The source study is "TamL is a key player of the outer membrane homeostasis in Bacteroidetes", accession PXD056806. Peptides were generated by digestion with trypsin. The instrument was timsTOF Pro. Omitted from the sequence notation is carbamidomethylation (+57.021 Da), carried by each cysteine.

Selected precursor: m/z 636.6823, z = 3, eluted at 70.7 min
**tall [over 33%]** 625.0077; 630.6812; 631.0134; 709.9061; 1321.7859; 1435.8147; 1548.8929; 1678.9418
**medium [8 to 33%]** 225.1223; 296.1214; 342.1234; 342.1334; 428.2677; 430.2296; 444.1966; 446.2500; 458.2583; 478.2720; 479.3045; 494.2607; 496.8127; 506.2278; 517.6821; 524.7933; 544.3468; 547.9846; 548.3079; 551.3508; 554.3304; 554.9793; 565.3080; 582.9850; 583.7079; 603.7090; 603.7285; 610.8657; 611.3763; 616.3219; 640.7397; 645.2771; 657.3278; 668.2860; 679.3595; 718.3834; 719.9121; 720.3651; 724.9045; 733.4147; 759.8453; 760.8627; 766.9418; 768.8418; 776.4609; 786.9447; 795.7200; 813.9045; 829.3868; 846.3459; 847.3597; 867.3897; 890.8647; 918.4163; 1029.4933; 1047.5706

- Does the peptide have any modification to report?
  No, there is none to report.

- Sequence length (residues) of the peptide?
  16 residues long.

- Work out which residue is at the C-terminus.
  Lysine, K.

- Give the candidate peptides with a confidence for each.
  ETELNTLDKLEAYIKK [very high, 99%]

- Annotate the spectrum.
  342.1334 -> b3-H2O, 458.2583 -> int. TLDK, 496.8127 -> y8++, 551.3508 -> y4, 554.3304 -> y9++, 610.8657 -> y10++, 630.6812 -> precursor-H2O+++, 631.0134 -> precursor-NH3+++, 679.3595 -> b12++, 709.9061 -> y12-NH3++, 733.4147 -> y6-H2O, 760.8627 -> b13++, 1321.7859 -> y11, 1435.8147 -> y12, 1548.8929 -> y13

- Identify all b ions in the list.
  b12 and b13.

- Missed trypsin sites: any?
  The chain stayed uncut after K9 and K15, which makes 2.

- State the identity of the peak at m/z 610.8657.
  m/z 610.8657 is labelled y10++, which refers to the last 10 residues (LDKLEAYIKK), charge 2+.

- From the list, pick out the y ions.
  y4, y8, y9, y10, y11, y12 and y13.